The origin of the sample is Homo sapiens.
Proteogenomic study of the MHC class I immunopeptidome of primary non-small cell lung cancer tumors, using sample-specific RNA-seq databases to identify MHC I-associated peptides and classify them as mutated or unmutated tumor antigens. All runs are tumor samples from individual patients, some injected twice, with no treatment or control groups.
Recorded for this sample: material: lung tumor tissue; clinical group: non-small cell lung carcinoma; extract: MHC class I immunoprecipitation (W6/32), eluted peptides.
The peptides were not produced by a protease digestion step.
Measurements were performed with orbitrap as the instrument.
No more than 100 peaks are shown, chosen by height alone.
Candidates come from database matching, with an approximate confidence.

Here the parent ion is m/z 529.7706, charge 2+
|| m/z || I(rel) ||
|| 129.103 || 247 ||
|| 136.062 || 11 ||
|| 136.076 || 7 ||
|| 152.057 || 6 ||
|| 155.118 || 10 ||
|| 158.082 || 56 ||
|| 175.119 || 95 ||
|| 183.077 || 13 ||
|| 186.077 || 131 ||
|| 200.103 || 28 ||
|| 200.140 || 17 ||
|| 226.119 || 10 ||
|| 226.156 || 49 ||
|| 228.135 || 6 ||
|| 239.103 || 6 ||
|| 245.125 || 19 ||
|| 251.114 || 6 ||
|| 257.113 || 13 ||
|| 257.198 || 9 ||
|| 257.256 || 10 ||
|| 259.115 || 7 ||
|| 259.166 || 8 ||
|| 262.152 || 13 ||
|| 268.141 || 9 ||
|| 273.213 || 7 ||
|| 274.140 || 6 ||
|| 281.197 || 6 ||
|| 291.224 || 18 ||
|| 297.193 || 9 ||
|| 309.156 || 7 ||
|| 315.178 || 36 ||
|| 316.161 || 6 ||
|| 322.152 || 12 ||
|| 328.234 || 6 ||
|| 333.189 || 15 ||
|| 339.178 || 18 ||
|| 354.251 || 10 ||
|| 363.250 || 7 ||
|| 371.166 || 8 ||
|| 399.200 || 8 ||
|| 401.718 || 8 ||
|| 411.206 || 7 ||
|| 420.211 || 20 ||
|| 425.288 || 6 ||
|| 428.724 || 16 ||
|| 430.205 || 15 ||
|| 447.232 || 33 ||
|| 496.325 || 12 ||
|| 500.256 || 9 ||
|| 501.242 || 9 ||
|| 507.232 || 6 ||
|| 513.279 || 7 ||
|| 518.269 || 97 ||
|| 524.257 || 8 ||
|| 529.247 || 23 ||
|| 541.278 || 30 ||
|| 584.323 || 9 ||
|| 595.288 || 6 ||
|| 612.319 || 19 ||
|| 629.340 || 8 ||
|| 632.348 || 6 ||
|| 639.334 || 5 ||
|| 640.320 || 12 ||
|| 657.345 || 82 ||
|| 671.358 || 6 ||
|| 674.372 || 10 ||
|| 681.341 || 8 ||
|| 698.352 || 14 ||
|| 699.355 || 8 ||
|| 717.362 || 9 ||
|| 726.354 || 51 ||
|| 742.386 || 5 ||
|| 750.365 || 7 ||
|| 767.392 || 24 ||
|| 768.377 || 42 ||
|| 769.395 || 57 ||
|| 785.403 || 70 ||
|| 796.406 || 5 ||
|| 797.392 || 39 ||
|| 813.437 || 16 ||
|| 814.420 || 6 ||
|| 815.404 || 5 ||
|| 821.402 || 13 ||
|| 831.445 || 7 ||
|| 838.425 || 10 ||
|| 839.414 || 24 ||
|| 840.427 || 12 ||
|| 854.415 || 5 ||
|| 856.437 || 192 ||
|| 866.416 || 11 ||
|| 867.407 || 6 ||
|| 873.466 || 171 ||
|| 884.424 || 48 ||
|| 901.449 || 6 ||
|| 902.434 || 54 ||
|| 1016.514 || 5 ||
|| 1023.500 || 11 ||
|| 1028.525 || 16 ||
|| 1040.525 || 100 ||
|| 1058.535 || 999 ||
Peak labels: 175.119 [y1 +R], 262.152 [y2 +S], 333.189 [y3 +A], 447.232 [y4 +N], 518.269 [y5 +A], 541.278 [b5], 726.354 [b7 +AN], 797.392 [b8 +A], 399.200 [b8^2], 884.424 [b9 +S], 245.125 [y2-NH3], 315.178 [y3-H2O], 316.161 [y3-NH3], 430.205 [y4-NH3], 500.256 [y5-H2O], 501.242 [y5-NH3], 595.288 [b6-NH3], 866.416 [b9-H2O], 513.279 [a5], 769.395 [a8], 1058.535 [prec]
Candidate: ATDRPANASR (prob. 99%)
PTMs: none; Monoisotopic mass: 1057.5265 Da; Precursor error: +0.2 ppm; Protein: Protocadherin-16 (DCHS1, Q96JQ0); Residues: 1515-1524; Residues the ladder does not order: A1-P5